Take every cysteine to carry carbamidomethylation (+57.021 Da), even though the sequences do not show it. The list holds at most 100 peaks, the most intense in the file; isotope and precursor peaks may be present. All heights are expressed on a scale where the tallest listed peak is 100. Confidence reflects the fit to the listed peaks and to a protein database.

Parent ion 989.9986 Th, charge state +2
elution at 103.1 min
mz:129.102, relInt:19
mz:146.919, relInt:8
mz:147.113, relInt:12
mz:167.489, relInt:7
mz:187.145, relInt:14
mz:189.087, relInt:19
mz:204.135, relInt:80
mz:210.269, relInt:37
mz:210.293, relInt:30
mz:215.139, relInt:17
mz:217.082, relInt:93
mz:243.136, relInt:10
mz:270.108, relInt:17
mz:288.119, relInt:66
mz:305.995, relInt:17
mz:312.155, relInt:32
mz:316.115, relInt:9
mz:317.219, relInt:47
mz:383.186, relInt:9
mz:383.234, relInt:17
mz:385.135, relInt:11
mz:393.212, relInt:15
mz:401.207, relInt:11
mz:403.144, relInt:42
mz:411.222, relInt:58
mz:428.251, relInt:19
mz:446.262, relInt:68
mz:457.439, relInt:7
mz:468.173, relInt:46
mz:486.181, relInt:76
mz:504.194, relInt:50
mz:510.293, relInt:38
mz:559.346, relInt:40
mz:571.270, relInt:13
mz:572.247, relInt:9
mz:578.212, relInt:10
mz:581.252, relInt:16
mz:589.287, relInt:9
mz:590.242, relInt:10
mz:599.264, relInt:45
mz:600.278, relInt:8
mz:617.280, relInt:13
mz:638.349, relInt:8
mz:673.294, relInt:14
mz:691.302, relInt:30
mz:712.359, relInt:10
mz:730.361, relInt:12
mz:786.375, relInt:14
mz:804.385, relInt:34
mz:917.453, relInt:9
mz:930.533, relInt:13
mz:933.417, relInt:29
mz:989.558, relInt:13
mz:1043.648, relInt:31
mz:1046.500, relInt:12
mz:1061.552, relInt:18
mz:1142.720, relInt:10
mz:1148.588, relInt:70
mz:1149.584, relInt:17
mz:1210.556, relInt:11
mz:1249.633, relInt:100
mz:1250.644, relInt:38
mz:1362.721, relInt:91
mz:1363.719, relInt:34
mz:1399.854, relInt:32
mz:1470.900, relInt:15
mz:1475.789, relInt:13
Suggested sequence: SEADTILTSMEEIIEIGK (prob. 99%)
Molecular formula: C84H143N19O33S; Monoisotopic mass: 1977.9816 Da; Precursor mass error: +0.5 ppm; Matched intensity: 64%; Bond coverage: 13 of 17; Measured neutral mass: 1977.983 Da; Residues whose order the peaks leave open: S1-E2, M10-I13
Ion assignments: 129.10 = y1-18; 147.11 = y1; 187.15 = int(TI-28); 189.09 = a2; 204.14 = y2; 215.14 = int(TI); 217.08 = b2; 243.14 = int(EI); 270.11 = b3-18; 288.12 = b3; 316.12 = int(EAD); 317.22 = y3; 385.14 = b4-18; 403.14 = b4; 428.25 = y4-18; 446.26 = y4; 486.18 = b5-18; 504.19 = b5; 559.35 = y5; 589.29 = a6; 599.26 = b6-18; 617.28 = b6; 712.36 = b7-18; 730.36 = b7; 1061.55 = y9; 1148.59 = y10; 1149.58 = y10 M+1; 1249.63 = y11; 1250.64 = y11 M+1; 1362.72 = y12; 1363.72 = y12 M+1; 1475.79 = y13

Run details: Biological source: Clostridioides difficile 630. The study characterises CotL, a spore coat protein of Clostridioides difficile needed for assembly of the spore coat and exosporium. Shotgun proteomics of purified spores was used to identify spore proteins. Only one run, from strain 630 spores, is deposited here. Experimental condition: strain: 630; material: spores; extract: total spore proteins, urea 8 M. The digesting enzyme was trypsin. MS2 spectra: HCD, acquired on Q Exactive HF.